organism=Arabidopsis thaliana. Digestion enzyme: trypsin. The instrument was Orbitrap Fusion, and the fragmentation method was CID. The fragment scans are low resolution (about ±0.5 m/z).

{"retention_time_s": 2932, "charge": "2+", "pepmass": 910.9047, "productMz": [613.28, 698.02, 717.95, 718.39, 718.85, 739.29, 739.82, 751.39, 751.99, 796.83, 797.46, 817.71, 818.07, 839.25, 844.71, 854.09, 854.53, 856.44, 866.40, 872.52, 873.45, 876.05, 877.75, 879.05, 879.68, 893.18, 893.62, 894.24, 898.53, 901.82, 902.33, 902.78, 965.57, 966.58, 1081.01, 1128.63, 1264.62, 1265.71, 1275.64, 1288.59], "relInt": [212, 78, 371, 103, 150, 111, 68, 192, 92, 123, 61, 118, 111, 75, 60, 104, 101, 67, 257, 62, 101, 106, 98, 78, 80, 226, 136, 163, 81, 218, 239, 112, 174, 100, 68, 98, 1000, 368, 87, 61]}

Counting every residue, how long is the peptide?
15 residues.

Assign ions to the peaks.
739.29 -> y12^2, 751.39 -> y6, 796.83 -> y13^2, 839.25 -> b7-NH3, 854.09 -> y14^2, 856.44 -> b7, 866.40 -> y7, 901.82 -> precursor-H2O^2, 965.57 -> y8, 966.58 -> y8 M+1, 1128.63 -> y9, 1275.64 -> y10, 1288.59 -> b11

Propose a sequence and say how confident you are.
NNDSDFYVDFAKEEK - 99%

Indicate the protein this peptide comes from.
Alpha-glucan water dikinase 1, chloroplastic (GWD1, Q9SAC6), residues 467 to 481 (shared; other genes: 2).

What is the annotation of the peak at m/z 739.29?
m/z 739.29 is assigned as y12^2, that is, the last 12 residues (SDFYVDFAKEEK), charge 2+.

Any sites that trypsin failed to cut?
The count is 1, after K12.

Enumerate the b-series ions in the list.
b7 and b11.